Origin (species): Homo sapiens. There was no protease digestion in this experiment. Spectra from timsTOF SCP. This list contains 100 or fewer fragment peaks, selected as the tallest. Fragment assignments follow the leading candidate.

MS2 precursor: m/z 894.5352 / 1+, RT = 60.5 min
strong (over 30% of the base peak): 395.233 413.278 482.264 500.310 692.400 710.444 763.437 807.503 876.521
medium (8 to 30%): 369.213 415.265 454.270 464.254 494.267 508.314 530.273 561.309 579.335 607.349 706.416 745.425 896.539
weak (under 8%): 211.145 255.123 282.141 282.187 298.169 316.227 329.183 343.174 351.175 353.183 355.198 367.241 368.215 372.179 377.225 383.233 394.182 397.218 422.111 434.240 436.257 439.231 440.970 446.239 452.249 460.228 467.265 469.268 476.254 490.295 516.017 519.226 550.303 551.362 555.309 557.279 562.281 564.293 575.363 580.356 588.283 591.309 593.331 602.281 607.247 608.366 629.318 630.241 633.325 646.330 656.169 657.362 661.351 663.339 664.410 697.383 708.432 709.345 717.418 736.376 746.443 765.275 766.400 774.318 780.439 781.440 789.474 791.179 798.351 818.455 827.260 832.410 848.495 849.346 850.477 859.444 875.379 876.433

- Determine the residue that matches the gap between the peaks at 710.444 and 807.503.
  Between the peaks lies a gap of 97.059, matching proline (P), for which the residue mass is 97.053.

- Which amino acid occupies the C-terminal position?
  Leucine or isoleucine, i.e. L/I.

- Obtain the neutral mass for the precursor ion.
  Evaluating 1 × (m/z − 1.00728) gives 893.528 Da.

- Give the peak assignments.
    316.227 y3
  413.278 y4
  500.310 y5
  710.444 y7
  807.503 y8
  282.141 b3
  395.233 b4
  482.264 b5
  692.400 b7
  763.437 b8
  377.225 b4-H2O
  464.254 b5-H2O
  561.309 b6-H2O
  745.425 b8-H2O
  367.241 a4
  454.270 a5
  664.410 a7
  876.521 prec-H2O
  211.145 internal-PL
  282.187 internal-PLA
  369.213 internal-SPLA
  508.314 internal-PLSPL

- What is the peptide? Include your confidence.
  SPPLSPLAL
Estimated probability: 99%

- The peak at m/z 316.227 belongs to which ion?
  Identity of m/z 316.227: y3 - the last 3 residues (LAL), charge 1+.

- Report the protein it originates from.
  FH2 domain-containing protein 1 (FHDC1, Q9C0D6), residues 660 to 668.

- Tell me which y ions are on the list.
  y3, y4, y5, y7 and y8.